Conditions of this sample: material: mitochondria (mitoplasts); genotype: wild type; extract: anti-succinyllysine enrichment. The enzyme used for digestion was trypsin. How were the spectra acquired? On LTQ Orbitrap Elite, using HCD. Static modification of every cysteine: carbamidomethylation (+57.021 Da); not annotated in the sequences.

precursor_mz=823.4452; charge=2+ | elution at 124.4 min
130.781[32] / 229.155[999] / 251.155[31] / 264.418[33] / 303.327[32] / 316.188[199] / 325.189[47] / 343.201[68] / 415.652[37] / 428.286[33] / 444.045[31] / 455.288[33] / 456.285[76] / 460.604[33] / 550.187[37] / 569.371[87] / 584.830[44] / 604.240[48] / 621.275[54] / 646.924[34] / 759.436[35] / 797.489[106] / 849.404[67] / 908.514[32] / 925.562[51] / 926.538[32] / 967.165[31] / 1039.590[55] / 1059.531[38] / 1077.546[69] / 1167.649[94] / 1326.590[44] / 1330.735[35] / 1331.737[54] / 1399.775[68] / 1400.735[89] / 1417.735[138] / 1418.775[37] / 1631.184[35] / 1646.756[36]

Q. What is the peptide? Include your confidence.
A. LTQLLK(+100.02)QNQYSPL
Certainty: 90%

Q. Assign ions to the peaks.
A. 229.155 = y(2) | 316.188 = y(3) | 849.404 = y(7) | 1077.546 = y(8) | 343.201 = b(3) | 456.285 = b(4) | 569.371 = b(5) | 797.489 = b(6) | 1039.590 = b(8) | 1167.649 = b(9) | 1330.735 = b(10) | 1417.735 = b(11) | 1059.531 = y(8)-H2O | 325.189 = b(3)-H2O | 908.514 = b(7)-NH3 | 1400.735 = b(11)-NH3 | 455.288 = int. LLK(+100.02) | 1331.737 = b(10) 13C